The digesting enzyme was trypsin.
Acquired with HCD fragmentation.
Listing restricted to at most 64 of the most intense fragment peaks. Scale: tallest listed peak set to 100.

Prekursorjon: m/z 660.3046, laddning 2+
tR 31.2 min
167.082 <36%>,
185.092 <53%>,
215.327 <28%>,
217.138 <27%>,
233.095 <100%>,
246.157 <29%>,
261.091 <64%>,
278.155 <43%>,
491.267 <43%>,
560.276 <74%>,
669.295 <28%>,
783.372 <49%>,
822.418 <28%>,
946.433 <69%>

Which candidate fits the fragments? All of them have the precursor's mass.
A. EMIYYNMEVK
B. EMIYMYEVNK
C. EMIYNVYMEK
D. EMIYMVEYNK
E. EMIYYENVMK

Candidate E. Matched fragment ions of the b and y series: 3 for A, 3 for B, 3 for C, 3 for D and 5 for E.

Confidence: 0.99
Assignments:
a2: 233.095
b2: 261.091
y2: 278.155
y4: 491.267
y6: 783.372
y7: 946.433